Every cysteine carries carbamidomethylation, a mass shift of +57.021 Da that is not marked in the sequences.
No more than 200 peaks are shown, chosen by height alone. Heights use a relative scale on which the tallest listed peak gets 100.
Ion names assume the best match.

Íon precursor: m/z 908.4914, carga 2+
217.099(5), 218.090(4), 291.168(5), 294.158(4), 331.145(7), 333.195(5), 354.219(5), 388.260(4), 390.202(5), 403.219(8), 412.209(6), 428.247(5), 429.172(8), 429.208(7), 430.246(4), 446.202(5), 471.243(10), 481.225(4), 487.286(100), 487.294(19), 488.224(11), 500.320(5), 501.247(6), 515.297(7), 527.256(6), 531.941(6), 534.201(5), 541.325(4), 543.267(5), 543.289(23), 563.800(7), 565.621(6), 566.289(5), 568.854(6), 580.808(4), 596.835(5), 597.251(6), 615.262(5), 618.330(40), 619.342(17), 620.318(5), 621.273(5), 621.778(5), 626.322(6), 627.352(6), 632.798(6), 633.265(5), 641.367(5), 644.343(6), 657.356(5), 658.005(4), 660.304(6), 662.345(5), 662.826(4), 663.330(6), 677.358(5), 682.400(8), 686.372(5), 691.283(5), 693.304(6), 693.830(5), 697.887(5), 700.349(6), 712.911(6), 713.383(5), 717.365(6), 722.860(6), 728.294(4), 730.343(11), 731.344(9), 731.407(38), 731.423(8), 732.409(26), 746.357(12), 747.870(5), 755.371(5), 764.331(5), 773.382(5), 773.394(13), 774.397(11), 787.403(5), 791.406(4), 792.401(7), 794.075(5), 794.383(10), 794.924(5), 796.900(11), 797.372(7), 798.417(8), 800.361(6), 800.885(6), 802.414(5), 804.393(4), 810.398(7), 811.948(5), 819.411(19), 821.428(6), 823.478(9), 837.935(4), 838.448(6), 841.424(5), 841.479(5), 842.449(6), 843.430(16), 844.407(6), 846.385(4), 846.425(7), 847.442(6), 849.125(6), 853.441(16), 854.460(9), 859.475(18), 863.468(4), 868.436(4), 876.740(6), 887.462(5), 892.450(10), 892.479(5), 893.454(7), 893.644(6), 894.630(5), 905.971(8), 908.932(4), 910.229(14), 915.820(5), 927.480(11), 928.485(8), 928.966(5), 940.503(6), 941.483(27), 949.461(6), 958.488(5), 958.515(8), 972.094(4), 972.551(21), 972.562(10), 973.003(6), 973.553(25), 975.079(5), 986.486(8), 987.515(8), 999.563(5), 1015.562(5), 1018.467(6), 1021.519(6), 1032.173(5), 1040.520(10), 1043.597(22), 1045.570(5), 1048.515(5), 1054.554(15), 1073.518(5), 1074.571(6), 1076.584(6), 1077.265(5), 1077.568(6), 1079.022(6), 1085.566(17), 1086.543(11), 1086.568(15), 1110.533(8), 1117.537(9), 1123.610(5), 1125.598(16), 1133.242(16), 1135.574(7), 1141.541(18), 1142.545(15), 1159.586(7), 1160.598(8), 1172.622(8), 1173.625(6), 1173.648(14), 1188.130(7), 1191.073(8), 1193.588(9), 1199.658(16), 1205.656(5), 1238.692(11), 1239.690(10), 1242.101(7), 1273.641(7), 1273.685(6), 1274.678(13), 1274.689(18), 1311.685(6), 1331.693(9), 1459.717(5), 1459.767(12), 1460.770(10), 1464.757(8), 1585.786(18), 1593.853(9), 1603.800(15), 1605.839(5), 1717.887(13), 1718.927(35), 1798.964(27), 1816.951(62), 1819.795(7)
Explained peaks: y3 = 291.168, y5 = 487.286, a5 = 515.297, b5 = 543.289, y6 = 618.330, b6-18 = 626.322, b6 = 644.343, y7 = 731.407, y7 M+1 = 732.409, b7-18 = 755.371, b7 = 773.394, b7 M+1 = 774.397, y15^2+ = 802.414, y8-17 = 842.449, b8 = 844.407, y8 = 859.475, y9 = 972.551, y9 M+1 = 973.553, y10 = 1043.597, b10 = 1085.566, b10 M+1 = 1086.568, y11 = 1172.622, y11 M+1 = 1173.625, y12 = 1273.685, b12-18 = 1311.685, y13 = 1459.767, y13 M+1 = 1460.770, y15-18 = 1585.786, y15 = 1603.800
Matches:
  VISGWTEALQLMPVGSK	99%
Modifications: none
Monoisotopic mass: 1814.9601 Da
Matched intensity: 27%
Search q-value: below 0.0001
Source protein: Peptidyl-prolyl cis-trans isomerase (D1631_15770, A0A3M7TJ13)
Protein's organism: Chryseobacterium nematophagum
Precursor neutral mass: 1814.968 Da
Residues the ladder does not order: V1-I2, S3-G4, P13-V14, G15-K17

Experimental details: Organism of origin: Chryseobacterium nematophagum. Sample conditions: material: culture supernatant (secreted proteins); time: overnight culture; extract: TCA precipitation. Protein digestion was performed with trypsin. Source instrument: timsTOF HT.